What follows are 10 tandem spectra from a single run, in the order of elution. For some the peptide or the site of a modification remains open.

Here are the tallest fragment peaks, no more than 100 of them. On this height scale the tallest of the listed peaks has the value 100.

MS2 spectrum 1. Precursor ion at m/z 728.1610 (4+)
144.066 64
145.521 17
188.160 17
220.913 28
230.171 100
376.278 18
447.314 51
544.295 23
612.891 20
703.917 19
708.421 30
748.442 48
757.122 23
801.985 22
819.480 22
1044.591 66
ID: (+229.16)-SASS(+79.97)PK(+229.16)PDTK(+229.16)VPQATAEAK(+229.16)
Certainty: 0.50
Also possible: (+229.16)-S(+79.97)ASSPK(+229.16)PDTK(+229.16)VPQATAEAK(+229.16) - 0.20; (+229.16)-SAS(+79.97)SPK(+229.16)PDTK(+229.16)VPQATAEAK(+229.16) - 0.15
The peaks do not settle the modification site.
Identified fragments for the leading candidate: 230.171 tag ion, 376.278 y1, 447.314 y2, 544.295 b4-H3PO4, 748.442 y5, 819.480 y6, 1044.591 y8

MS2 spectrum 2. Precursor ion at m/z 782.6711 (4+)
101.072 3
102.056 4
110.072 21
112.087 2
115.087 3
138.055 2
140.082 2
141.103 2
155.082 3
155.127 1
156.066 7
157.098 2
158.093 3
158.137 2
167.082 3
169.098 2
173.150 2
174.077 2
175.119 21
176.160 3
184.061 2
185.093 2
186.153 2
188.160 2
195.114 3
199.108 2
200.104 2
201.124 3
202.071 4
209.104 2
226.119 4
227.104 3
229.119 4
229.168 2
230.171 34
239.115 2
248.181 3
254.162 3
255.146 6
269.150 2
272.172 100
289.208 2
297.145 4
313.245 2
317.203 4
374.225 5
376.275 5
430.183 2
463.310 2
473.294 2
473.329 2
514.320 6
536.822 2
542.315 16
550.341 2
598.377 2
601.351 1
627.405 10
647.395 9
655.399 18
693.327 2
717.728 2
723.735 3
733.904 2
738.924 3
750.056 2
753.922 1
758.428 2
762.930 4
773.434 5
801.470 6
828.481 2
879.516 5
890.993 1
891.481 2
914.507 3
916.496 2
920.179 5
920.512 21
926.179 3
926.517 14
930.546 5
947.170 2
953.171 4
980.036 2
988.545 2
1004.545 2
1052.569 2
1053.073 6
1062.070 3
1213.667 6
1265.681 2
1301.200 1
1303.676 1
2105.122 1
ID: (+229.16)-SGPALPPEGTLARS(+79.97)PSIDSIQK(+229.16)DPR
Certainty: 0.80
Also possible: (+229.16)-SGPALPPEGTLARSPS(+79.97)IDSIQK(+229.16)DPR - 0.05
The peaks do not settle the modification site.
Identified fragments for the leading candidate: 101.072 immonium Q, 102.056 immonium E, 112.087 immonium R-NH3, 158.093 y1-NH3, 175.119 y1, 226.119 int(GPA), 230.171 tag ion, 254.162 y2-H2O, 255.146 y2-NH3, 272.172 y2, 289.208 a1, 317.203 b1, 374.225 b2, 514.320 a4, 536.822 y7++, 542.315 b4, 601.351 int(QK(+229.16)D), 627.405 a5, 655.399 b5, 738.924 b13++, 773.434 b14-H3PO4++, 890.993 y14-H3PO4++

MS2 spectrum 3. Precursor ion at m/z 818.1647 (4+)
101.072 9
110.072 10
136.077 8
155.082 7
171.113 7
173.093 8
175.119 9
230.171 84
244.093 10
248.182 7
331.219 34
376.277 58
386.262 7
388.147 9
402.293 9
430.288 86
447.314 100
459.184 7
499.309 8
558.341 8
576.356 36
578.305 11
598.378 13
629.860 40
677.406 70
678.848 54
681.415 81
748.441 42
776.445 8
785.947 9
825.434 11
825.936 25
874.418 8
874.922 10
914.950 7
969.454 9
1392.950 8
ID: (+229.16)-TVPAT(+79.97)PPRTGS(+79.97)PLTVATGNDQAATEAK(+229.16)
Certainty: 0.80
Also possible: (+229.16)-TVPAT(+79.97)PPRT(+79.97)GSPLTVATGNDQAATEAK(+229.16) - 0.10
The peaks do not settle the modification site.
Identified fragments for the leading candidate: 101.072 immonium Q, 155.082 int(AT-H2O), 171.113 int(VA), 173.093 int(AT), 230.171 tag ion, 244.093 int(DQ), 331.219 b1, 376.277 y1, 388.147 int(TGND), 402.293 a2, 430.288 b2, 447.314 y2, 558.341 y3-H2O, 576.356 y3, 598.378 b4, 677.406 y4, 678.848 b11-H3PO4++, 681.415 b5-H3PO4, 748.441 y5, 874.418 b14-H2O++, 874.922 b14-NH3++

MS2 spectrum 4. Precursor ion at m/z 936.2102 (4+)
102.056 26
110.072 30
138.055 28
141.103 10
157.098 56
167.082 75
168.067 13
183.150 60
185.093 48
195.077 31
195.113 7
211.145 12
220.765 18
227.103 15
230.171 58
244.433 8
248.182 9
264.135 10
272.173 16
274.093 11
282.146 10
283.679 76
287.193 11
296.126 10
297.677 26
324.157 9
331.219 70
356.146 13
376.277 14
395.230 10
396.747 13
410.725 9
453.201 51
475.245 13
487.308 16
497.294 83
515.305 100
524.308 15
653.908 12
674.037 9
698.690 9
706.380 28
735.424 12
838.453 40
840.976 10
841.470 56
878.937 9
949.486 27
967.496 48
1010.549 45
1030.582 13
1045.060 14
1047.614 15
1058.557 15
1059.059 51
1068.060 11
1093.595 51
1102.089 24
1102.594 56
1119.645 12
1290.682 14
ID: (+229.16)-TPSPPEEPS(+79.97)PLPS(+79.97)PTASPNHTLAPASPAPVRPR
Certainty: 0.40
Also possible: (+229.16)-TPSPPEEPS(+79.97)PLPSPTAS(+79.97)PNHTLAPASPAPVRPR - 0.35; (+229.16)-TPSPPEEPSPLPS(+79.97)PTAS(+79.97)PNHTLAPASPAPVRPR - 0.05; (+229.16)-TPSPPEEPS(+79.97)PLPSPT(+79.97)ASPNHTLAPASPAPVRPR - 0.05
The peaks do not settle the modification site.
Identified fragments for the leading candidate: 102.056 immonium E, 110.072 immonium H, 230.171 tag ion, 264.135 int(PSP-H2O), 272.173 y2, 282.146 int(PSP), 324.157 int(PPE), 331.219 b1, 356.146 int(PEE), 396.747 y7++, 453.201 int(PPEE), 487.308 a3, 497.294 b3-H2O, 515.305 b3, 524.308 y10++, 735.424 y14++, 838.453 b6, 840.976 y16++, 949.486 b7-H2O, 967.496 b7, 1010.549 y20-NH3++, 1030.582 y10-NH3, 1047.614 y10, 1102.089 y22-H3PO4++, 1102.594 y22-H3PO4++ 13C

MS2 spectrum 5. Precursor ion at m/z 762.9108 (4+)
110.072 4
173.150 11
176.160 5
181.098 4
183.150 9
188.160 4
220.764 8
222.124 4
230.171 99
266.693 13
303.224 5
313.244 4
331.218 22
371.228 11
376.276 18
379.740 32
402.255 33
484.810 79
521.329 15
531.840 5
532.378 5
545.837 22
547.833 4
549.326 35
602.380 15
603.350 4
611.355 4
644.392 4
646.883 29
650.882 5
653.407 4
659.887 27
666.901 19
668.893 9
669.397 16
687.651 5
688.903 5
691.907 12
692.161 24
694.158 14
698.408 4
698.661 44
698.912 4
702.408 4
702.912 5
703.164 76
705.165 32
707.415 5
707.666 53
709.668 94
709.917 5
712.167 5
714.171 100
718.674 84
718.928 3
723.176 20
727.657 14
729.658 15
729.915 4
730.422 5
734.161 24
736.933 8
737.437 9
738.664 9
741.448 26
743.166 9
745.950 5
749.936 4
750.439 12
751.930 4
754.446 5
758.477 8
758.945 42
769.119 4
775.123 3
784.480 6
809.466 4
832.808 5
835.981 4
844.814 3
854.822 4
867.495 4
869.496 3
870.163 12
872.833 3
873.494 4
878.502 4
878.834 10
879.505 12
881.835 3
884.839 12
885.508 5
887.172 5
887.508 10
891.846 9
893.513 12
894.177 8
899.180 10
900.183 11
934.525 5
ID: (+229.16)-TAFPSK(+229.16)LETT(+79.97)PTTS(+79.97)PLPERK(+229.16)
Certainty: 0.50
Also possible: (+229.16)-TAFPSK(+229.16)LETT(+79.97)PT(+79.97)TSPLPERK(+229.16) - 0.15; (+229.16)-TAFPSK(+229.16)LETT(+79.97)PTT(+79.97)SPLPERK(+229.16) - 0.15; (+229.16)-TAFPSK(+229.16)LET(+79.97)TPTTS(+79.97)PLPERK(+229.16) - 0.10
The peaks do not settle the modification site.
Identified fragments for the leading candidate: 230.171 tag ion, 266.693 y2++, 303.224 a1, 331.218 b1, 371.228 y4-NH3++, 376.276 y1, 379.740 y4++, 402.255 b2, 484.810 y6++, 521.329 a3, 532.378 y2, 545.837 b6++, 549.326 b3, 602.380 b7++, 644.392 y3-NH3, 666.901 b8++, 668.893 y10-H3PO4++, 741.448 y4-NH3, 758.477 y4, 758.945 b10-H3PO4++, 784.480 int(PSK(+229.16)LE)

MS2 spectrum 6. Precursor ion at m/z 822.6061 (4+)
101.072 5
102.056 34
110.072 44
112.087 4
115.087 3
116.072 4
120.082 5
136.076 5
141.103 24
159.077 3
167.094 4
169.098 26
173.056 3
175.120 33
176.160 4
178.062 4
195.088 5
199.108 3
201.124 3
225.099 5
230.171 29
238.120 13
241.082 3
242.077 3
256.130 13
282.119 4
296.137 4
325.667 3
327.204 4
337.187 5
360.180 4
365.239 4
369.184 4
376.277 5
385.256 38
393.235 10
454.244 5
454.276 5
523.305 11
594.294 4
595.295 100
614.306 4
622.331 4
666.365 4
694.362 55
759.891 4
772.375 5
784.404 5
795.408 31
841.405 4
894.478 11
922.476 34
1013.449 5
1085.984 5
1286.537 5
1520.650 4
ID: (+229.16)-YSDVEVPASVTGHSFASDGDS(+79.97)GTC(+57.02)S(+79.97)PLR
Certainty: 0.30
Also possible: (+229.16)-YSDVEVPASVTGHSFAS(+79.97)DGDSGTC(+57.02)S(+79.97)PLR - 0.20; (+229.16)-YSDVEVPAS(+79.97)VTGHSFASDGDSGTC(+57.02)S(+79.97)PLR - 0.15; (+229.16)-YSDVEVPASVTGHS(+79.97)FASDGDSGTC(+57.02)S(+79.97)PLR - 0.15
The peaks do not settle the modification site.
Identified fragments for the leading candidate: 102.056 immonium E, 110.072 immonium H, 112.087 immonium R-NH3, 120.082 immonium F, 136.076 immonium Y, 141.103 int(PA-CO), 159.077 int(AS), 167.094 int(GH-CO), 169.098 int(PA), 173.056 int(DG), 175.120 y1, 195.088 int(GH), 201.124 int(VT), 225.099 int(HS), 230.171 tag ion, 238.120 int(PAS-H2O), 256.130 int(PAS), 282.119 int(GHS), 296.137 int(TGH), 365.239 a1, 385.256 y3, 393.235 b1, 454.276 y4-H3PO4, 595.295 b3, 614.306 y5-H3PO4, 666.365 a4, 694.362 b4, 772.375 y7-H3PO4, 894.478 a6, 922.476 b6

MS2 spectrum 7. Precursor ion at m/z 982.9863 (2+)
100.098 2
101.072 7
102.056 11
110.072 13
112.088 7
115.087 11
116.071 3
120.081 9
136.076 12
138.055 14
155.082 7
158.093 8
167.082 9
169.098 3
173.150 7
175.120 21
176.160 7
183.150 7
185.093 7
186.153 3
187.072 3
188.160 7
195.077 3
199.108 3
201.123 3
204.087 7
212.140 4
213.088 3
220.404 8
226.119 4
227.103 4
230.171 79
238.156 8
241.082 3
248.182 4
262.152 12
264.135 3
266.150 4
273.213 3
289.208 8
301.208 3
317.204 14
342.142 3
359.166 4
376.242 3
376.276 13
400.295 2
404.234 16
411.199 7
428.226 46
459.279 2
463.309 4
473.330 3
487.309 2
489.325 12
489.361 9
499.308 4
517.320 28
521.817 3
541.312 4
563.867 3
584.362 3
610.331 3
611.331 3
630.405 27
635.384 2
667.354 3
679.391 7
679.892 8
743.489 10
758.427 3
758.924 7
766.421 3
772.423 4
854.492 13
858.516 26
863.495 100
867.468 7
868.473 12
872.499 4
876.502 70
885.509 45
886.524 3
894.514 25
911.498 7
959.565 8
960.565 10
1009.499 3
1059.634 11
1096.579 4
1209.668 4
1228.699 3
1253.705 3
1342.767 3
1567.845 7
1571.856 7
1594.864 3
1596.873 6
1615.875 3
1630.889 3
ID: (+229.16)-SSLLLDTVTS(+79.97)IPS(+79.97)SR
Certainty: 0.50
Also possible: (+229.16)-SSLLLDTVT(+79.97)SIPS(+79.97)SR - 0.40
The peaks do not settle the modification site.
Identified fragments for the leading candidate: 112.088 immonium R-NH3, 158.093 y1-NH3, 175.120 y1, 230.171 tag ion, 262.152 y2, 289.208 a1, 317.204 b1, 376.242 a2, 404.234 b2, 428.226 y4-H3PO4, 489.325 a3, 499.308 b3-H2O, 517.320 b3, 541.312 y5-H3PO4, 630.405 b4, 743.489 b5, 858.516 b6, 959.565 b7, 960.565 b7 13C, 1228.699 b10-H3PO4

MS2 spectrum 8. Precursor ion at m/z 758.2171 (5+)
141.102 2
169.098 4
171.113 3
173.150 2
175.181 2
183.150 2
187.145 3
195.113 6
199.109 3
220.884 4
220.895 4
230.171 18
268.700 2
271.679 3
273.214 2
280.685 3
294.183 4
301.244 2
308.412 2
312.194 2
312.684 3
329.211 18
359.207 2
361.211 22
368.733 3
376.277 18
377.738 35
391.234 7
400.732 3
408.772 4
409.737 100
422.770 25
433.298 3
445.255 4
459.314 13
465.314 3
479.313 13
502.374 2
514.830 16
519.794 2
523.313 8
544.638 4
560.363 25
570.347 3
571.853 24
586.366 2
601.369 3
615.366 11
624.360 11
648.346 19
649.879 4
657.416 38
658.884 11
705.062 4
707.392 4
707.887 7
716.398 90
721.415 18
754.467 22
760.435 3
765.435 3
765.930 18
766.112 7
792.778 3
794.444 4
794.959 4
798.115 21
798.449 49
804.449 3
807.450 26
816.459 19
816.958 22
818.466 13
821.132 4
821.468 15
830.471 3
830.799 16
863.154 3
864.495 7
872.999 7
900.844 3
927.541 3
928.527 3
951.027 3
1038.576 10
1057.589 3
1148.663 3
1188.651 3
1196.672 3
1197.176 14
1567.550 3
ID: (+229.16)-K(+229.16)QELANSSDVTLPDRPLS(+79.97)PPLTAPPTM(+15.99)K(+229.16)
Certainty: 0.90
Mods: a TMT 6/10/11-plex tag on the N-terminus, a TMT 6/10/11-plex tag on K1, phosphorylation on S18, oxidation on M27 and a TMT 6/10/11-plex tag on K28
Theoretical neutral mass: 3786.0247 Da
Residues whose order the peaks leave open: K1-E3, P13-R15, P16-T22
Identified fragments: 141.102 int(AP-CO), 169.098 int(AP), 171.113 int(PT-CO), 195.113 int(PP), 199.109 int(PT), 230.171 tag ion, 280.685 y3-CH4SO++, 294.183 int(TLP-H2O), 312.194 int(TLP), 312.684 y3++, 329.211 y4-CH4SO++, 361.211 y4++, 376.277 y1, 377.738 y5-CH4SO++, 400.732 y5-H2O++, 409.737 y5++, 422.770 b3++, 445.255 y6++, 459.314 y2-CH4SO, 479.313 b4++, 514.830 b5++, 523.313 y2, 560.363 y3-CH4SO, 571.853 b6++, 615.366 b7++, 624.360 y3, 649.879 b8-H2O++, 657.416 y4-CH4SO, 658.884 b8++, 705.062 b15+++, 707.392 b9-H2O++, 707.887 b9-NH3++, 716.398 b9++, 721.415 y4, 754.467 y5-CH4SO, 765.930 b10++, 807.450 b11-H2O++, 816.459 b11++, 816.958 b11++ 13C, 818.466 y5, 872.999 b12++, 1196.672 b18-H3PO4++

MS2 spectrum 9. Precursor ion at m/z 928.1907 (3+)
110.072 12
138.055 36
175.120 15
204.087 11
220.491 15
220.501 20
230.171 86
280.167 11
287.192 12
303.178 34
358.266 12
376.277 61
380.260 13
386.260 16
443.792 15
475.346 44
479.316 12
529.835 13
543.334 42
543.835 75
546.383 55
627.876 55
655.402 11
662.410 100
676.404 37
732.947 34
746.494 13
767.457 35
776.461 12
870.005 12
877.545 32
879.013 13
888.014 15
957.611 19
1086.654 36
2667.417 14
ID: (+229.16)-AK(+229.16)EVAEVS(+79.97)PLSAANMSIAVK(+229.16)
Certainty: 0.99
Mods: a TMT 6/10/11-plex tag on the N-terminus, a TMT 6/10/11-plex tag on K2, phosphorylation on S8 and a TMT 6/10/11-plex tag on K20
Theoretical neutral mass: 2781.5320 Da
Residues whose order the peaks leave open: A1-V4, V7-N14, S16-I17
Identified fragments: 230.171 tag ion, 358.266 y1-H2O, 376.277 y1, 443.792 b4++, 475.346 y2, 479.316 b5++, 543.835 b6++, 546.383 y3, 627.876 b8-H3PO4++, 676.404 b9-H3PO4++, 732.947 b10-H3PO4++, 746.494 y5, 776.461 b11-H3PO4++, 877.545 y6, 957.611 b5, 1086.654 b6

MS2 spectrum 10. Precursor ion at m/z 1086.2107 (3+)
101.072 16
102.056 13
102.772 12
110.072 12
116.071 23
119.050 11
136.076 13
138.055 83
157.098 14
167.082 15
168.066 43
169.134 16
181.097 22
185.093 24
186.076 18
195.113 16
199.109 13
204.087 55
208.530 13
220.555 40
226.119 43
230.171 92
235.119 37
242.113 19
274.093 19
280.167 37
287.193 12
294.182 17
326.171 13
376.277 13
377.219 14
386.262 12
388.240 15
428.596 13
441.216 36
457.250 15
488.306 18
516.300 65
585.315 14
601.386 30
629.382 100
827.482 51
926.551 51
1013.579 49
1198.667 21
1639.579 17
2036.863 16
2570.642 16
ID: (+229.16)-GTQLPTVSPS(+79.97)PPVM(+15.99)IPTVPHTEYIEGSP
Certainty: 0.85
Mods: a TMT 6/10/11-plex tag on the N-terminus, phosphorylation on S10 and oxidation on M14
Theoretical neutral mass: 3255.5977 Da
Residues whose order the peaks leave open: P5-T6, P9-S27
Identified fragments: 101.072 immonium Q, 102.056 immonium E, 110.072 immonium H, 116.071 y1, 136.076 immonium Y, 185.093 y2-H2O, 230.171 tag ion, 242.113 y3-H2O, 287.193 b1, 294.182 int(PPV), 388.240 b2, 441.216 int(PPVM(+15.99)), 457.250 int(PVM(+15.99)I), 488.306 a3, 516.300 b3, 601.386 a4, 629.382 b4, 827.482 b6, 926.551 b7, 1013.579 b8

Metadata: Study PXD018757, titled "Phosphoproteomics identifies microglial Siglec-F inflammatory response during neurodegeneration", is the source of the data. Taxon: Mus musculus. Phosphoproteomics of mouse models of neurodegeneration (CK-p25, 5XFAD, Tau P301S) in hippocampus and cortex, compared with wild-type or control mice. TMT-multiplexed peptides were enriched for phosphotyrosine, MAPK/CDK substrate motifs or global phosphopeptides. Sample conditions: method: TMT labelled, phosphopeptide enrichment, LC-MS/MS. Digestion enzyme: trypsin. MS2 fragmentation method: HCD.